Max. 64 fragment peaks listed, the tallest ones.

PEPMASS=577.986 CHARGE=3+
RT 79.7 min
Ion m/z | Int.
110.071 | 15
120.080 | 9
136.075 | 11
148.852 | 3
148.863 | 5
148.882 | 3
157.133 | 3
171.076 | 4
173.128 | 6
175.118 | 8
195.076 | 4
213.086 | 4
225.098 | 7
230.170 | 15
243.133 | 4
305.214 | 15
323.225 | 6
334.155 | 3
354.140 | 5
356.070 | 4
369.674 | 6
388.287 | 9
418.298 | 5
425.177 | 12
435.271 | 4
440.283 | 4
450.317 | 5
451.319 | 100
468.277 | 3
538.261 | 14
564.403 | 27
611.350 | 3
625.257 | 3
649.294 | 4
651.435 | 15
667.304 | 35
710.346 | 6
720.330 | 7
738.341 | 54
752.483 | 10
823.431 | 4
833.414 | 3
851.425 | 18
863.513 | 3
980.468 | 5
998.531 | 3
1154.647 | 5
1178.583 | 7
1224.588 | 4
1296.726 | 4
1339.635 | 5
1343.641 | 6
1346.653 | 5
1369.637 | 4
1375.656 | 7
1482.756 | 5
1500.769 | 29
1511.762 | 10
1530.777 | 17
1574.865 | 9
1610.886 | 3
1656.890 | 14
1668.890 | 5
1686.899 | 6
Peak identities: 451.319 y1+; 738.341 b7+; 667.304 b6+; 564.403 y2+; 851.425 b8+; 651.435 y3+; 110.071 Imm-H; 305.214 tag ion; 538.261 b5+; 425.177 b4+; 752.483 y4+; 225.098 b2+; 720.330 b7-H2O+; 710.346 a7+; 369.674 b7++; 354.140 b3+; 980.468 b9+; 243.133 internal-LE; 649.294 b6-H2O+; 823.431 a8+; 863.513 y5-H2O+; 833.414 b8-H2O+; 334.155 b6++
Peptide: HSEALEALETSIK[TMTpro] (prob. 99%)
Mods: a TMTpro tag on K13
Calculated monoisotopic mass: 1730.9375 Da
Intensity explained: 58%
Protein match: FERM, ARHGEF and pleckstrin domain-containing protein 1 (Farp1, F8VPU2)
Residues: 647-659
Organism: Mus musculus
Order not shown by the fragments: H1-S2

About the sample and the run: The sample was taken from Mus musculus. Recorded for this sample: material: chondrocytes; extract: total protein (unenriched); fraction: 04. The digestion used trypsin. Mass spectrometer used: Orbitrap Fusion Lumos.